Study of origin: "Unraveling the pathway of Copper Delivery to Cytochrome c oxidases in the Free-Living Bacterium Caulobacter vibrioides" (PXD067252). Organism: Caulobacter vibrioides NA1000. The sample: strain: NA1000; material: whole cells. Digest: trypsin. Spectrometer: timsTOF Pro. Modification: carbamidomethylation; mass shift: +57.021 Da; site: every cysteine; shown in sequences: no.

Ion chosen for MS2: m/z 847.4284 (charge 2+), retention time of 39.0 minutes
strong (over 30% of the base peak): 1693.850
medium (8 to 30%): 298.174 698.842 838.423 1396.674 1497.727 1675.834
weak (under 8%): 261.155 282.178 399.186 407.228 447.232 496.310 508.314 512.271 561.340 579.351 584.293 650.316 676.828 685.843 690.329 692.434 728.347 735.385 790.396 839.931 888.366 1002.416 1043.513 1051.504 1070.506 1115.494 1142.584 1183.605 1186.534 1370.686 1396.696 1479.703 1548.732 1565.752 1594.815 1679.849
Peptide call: PVTPLALNCGSHWNK
Estimated probability: 99%
Close rivals: -
Mods: only the fixed ones | Formula: C75H116N22O21S | Monoisotopic mass: 1692.8406 Da | Precursor mass error: +1.0 ppm | Protein: 1-acyl-sn-glycerol-3-phosphate acyltransferase (CCNA_02302, A0A0H3CA30) | Residues: 176-190 | Cleavage: one end was not made by the enzyme | Order taken from the database: P1-V2, G10-S11, N14-K15
Marked peaks: 261.155: y2, 447.232: y3, 584.293: y4, 728.347: y6, 888.366: y7, 1002.416: y8, 1115.494: y9, 1186.534: y10, 650.316: y11^2+, 1396.674: y12, 698.842: y12^2+, 1497.727: y13, 298.174: b3, 508.314: b5, 579.351: b6, 692.434: b7, 690.329: y12-NH3^2+, 1479.703: y13-H2O, 790.396: y14-NH3^2+, 561.340: b6-H2O, 838.423: p-H2O^2+, 1693.850: p